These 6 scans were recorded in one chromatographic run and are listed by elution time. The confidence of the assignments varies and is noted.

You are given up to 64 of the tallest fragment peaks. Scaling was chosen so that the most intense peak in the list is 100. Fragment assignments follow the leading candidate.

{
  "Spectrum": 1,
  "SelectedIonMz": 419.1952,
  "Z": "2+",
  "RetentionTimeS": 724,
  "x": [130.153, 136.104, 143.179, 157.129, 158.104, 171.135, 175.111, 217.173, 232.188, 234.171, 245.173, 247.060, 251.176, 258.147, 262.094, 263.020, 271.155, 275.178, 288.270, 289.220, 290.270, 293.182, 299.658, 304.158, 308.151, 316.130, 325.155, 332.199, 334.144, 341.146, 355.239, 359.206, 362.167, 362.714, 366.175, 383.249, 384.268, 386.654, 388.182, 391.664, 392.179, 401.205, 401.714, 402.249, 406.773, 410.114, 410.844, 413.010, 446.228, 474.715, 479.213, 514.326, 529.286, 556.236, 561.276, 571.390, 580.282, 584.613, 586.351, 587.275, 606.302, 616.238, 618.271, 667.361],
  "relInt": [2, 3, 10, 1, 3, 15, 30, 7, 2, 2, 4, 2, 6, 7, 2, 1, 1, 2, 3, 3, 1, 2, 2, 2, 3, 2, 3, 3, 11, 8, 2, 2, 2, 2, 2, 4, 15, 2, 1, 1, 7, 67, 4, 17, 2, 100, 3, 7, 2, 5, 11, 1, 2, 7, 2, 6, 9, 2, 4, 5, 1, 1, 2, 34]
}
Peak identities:
| m/z | ion |
|---|---|
| 392.179 | y3 |
| 479.213 | y4 |
| 580.282 | y5 |
| 334.144 | y6++ |
| 258.147 | b3 |
| 359.206 | b4 |
| 446.228 | b5 |
| 325.155 | y6-H2O++ |
ID: GLSTSC[+57.0215]GR
Estimated probability: 0.90
Alternatives: none in contention
Elemental formula: C31H56N12O13S
Monoisotopic mass: 836.3811 Da
Precursor mass error: -6.2 ppm
Cleavages seen: 4 of 7
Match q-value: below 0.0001
Protein's organism: Prymnesium parvum
Order not fixed by the main ion series: G1-L2, C6-R8

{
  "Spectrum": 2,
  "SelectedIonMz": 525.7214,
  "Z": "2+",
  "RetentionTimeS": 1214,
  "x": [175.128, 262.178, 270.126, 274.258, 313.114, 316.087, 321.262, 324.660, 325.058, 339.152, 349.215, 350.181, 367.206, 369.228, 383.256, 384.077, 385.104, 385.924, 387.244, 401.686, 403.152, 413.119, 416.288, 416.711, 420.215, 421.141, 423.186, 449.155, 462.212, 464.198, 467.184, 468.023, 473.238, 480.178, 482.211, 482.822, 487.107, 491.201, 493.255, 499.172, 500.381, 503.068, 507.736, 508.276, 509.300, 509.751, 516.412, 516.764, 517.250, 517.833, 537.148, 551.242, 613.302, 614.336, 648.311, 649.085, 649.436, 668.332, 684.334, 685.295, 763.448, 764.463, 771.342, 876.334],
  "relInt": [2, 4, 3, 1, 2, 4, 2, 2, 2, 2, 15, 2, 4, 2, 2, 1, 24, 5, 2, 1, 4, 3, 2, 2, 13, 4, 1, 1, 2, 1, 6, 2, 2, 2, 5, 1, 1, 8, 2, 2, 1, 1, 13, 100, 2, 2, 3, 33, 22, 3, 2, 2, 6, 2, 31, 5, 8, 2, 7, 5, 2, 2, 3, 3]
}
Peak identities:
| m/z | ion |
|---|---|
| 420.215 | y4 |
| 648.311 | y6 |
| 324.660 | y6++ |
| 403.152 | b4 |
ID: EGTDPMASDK
Estimated probability: 0.90
Alternatives: none in contention
Elemental formula: C41H67N11O19S
Monoisotopic mass: 1049.4335 Da
Precursor mass error: -5.0 ppm
Cleavages seen: 2 of 9
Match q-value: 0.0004
Protein's organism: Prymnesium parvum
Order not fixed by the main ion series: E1-D4, P5-M6, A7-K10

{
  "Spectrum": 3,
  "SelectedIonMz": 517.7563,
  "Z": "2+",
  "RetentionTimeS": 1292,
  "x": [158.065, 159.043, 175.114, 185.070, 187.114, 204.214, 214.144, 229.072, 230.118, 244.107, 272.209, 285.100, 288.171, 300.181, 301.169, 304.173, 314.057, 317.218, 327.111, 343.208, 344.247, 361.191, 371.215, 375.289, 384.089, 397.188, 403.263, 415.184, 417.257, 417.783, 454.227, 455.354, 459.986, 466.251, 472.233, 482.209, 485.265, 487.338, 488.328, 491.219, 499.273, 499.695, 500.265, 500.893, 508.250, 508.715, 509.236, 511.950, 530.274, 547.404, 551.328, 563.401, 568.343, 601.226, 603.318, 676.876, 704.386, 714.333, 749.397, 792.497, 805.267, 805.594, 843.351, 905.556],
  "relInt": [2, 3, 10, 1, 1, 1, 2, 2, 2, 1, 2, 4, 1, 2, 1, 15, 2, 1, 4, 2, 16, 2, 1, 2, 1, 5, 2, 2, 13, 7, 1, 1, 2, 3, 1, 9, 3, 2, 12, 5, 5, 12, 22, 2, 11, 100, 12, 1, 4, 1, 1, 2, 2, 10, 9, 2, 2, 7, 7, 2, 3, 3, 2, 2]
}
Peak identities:
| m/z | ion |
|---|---|
| 175.114 | y1 |
| 304.173 | y2 |
| 417.257 | y3 |
| 603.318 | y5 |
| 704.386 | y6 |
| 230.118 | b2 |
| 415.184 | b4-NH3 |
| 714.333 | b7-NH3 |
| 843.351 | b8-NH3 |
| 509.236 | precursor-NH3++ |
ID: QTTTDAIER
Estimated probability: 0.99
Alternatives: none in contention
Elemental formula: C41H71N13O18
Monoisotopic mass: 1033.5040 Da
Precursor mass error: -5.8 ppm
Cleavages seen: 6 of 8
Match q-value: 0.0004
Protein's organism: Prymnesium parvum
Order not fixed by the main ion series: Q1-T2, D5-A6

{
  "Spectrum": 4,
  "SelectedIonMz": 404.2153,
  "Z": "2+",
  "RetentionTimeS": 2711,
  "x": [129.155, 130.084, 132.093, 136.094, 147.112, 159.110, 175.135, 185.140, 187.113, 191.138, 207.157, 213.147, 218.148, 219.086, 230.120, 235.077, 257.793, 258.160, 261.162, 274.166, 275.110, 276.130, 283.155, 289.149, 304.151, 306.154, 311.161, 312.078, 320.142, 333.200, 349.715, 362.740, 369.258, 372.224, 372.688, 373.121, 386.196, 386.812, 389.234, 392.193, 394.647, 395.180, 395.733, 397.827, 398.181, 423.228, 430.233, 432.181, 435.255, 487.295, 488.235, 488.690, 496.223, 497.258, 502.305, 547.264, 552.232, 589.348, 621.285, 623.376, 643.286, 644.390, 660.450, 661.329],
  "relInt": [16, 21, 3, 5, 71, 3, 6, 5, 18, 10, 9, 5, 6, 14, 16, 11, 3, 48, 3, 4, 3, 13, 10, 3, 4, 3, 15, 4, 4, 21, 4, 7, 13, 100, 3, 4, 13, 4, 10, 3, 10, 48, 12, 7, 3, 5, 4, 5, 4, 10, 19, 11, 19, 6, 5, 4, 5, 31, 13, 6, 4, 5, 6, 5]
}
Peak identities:
| m/z | ion |
|---|---|
| 147.112 | y1 |
| 589.348 | y5 |
| 219.086 | b2 |
| 661.329 | b6 |
| 130.084 | y1-NH3 |
| 372.224 | precursor-CH4SO++ |
ID: M[+15.9949]ATIVEK
Estimated probability: 0.45
Alternatives: none in contention

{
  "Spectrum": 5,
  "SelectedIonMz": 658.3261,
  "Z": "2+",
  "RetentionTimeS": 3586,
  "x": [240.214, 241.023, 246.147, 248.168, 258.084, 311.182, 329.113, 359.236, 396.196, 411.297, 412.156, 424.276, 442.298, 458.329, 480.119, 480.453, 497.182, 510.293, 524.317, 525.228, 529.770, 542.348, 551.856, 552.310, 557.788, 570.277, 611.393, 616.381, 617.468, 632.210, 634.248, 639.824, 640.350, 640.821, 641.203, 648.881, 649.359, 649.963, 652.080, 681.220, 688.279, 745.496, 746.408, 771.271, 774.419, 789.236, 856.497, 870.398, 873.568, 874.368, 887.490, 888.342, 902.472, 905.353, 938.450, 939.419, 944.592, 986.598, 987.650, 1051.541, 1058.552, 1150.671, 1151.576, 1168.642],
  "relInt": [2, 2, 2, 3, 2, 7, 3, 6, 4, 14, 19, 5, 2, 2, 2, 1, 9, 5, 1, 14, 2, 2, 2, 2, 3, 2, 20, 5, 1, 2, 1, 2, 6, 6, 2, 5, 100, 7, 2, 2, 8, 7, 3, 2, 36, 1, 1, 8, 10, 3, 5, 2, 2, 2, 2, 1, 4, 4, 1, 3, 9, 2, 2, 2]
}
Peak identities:
| m/z | ion |
|---|---|
| 248.168 | y2 |
| 510.293 | y4 |
| 774.419 | y6 |
| 887.490 | y7 |
| 1058.552 | y9 |
| 529.770 | y9++ |
| 412.156 | b4-NH3 |
| 525.228 | b5-NH3 |
| 688.279 | b6-NH3 |
| 1151.576 | b10-H2O |
ID: QENGLYTVYTK
Estimated probability: 0.99
Alternatives: none in contention
Elemental formula: C59H90N14O20
Monoisotopic mass: 1314.6456 Da
Precursor mass error: -6.0 ppm
Cleavages seen: 5 of 10
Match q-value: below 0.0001
Protein's organism: Prymnesium parvum
Order not fixed by the main ion series: Q1-E2, N3-G4, Y6-T7, V8-Y9, T10-K11

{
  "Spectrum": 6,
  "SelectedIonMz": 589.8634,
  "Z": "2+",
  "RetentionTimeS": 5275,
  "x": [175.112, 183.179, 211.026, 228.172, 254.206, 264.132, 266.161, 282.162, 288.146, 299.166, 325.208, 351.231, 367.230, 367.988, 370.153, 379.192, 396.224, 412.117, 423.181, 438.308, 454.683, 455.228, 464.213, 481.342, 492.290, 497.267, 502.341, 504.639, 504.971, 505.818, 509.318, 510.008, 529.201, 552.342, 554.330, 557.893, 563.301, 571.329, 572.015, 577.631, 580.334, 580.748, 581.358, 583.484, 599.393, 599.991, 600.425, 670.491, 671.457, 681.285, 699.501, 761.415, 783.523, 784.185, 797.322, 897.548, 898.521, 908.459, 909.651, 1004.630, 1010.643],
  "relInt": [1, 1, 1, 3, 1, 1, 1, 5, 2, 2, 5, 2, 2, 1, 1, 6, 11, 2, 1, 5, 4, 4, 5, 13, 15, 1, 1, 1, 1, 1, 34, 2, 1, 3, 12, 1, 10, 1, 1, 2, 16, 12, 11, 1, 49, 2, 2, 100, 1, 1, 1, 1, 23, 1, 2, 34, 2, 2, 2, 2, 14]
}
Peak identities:
| m/z | ion |
|---|---|
| 175.112 | y1 |
| 502.341 | y4 |
| 599.393 | y5 |
| 783.523 | y7 |
| 897.548 | y8 |
| 1010.643 | y9 |
| 505.818 | y9++ |
| 554.330 | y10++ |
| 396.224 | b4 |
| 509.318 | b5 |
| 580.334 | b6 |
| 1004.630 | b10 |
| 379.192 | b4-NH3 |
| 492.290 | b5-NH3 |
| 563.301 | b6-NH3 |
| 761.415 | b8-NH3 |
| 581.358 | precursor-NH3++ |
ID: APINIAPTLLR
Estimated probability: 0.99
Alternatives: none in contention
Elemental formula: C54H95N15O14
Monoisotopic mass: 1177.7183 Da
Precursor mass error: -5.1 ppm
Cleavages seen: 8 of 10
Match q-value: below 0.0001
Protein's organism: Prymnesium parvum
Order not fixed by the main ion series: T8-L10

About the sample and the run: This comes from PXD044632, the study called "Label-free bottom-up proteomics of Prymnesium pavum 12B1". The biological source of the sample is Prymnesium parvum. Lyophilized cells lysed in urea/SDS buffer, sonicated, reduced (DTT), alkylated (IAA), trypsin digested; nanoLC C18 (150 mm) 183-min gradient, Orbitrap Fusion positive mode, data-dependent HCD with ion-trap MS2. Sample details: strain: 12B1; material: lyophilized cell pellet; extract: tryptic peptides (urea/SDS lysate). Protease: trypsin. Mass spectrometer: Orbitrap Fusion. Fragmentation method: CID.